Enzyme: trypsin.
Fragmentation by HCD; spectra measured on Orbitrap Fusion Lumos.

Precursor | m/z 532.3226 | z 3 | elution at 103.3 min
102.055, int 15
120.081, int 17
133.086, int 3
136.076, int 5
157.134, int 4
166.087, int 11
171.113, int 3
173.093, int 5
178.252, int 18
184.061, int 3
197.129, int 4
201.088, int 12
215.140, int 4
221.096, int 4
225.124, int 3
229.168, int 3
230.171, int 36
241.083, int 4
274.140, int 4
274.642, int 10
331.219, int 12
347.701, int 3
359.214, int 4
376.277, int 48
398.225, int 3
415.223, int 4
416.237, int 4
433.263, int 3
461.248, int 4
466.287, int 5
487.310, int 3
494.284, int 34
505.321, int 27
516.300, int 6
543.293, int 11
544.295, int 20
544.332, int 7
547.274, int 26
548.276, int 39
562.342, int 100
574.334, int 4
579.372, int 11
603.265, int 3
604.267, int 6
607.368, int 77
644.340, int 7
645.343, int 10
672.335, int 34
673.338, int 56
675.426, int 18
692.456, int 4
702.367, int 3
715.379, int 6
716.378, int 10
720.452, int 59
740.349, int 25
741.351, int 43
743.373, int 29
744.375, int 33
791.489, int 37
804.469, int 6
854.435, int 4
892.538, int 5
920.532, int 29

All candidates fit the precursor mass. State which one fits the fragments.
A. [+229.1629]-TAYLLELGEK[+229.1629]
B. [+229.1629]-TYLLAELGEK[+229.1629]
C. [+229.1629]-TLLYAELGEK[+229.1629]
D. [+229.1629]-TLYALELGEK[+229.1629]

Answer: B
Tally of matched b and y ions: 8 for A, 11 for B, 9 for C and 9 for D.

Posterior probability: 0.99
Matched peaks: 376.277 is y1 | 505.321 is y2 | 562.342 is y3 | 675.426 is y4 | 804.469 is y5 | 331.219 is b1 | 494.284 is b2 | 607.368 is b3 | 720.452 is b4 | 791.489 is b5 | 920.532 is b6 | 487.310 is y2-H2O | 544.332 is y3-H2O | 466.287 is a2 | 579.372 is a3 | 692.456 is a4 | 892.538 is a6 | 171.113 is LG internal | 173.093 is AE-CO internal | 201.088 is AE internal | 102.055 is imm(E) | 136.076 is imm(Y) | 230.171 is tag ion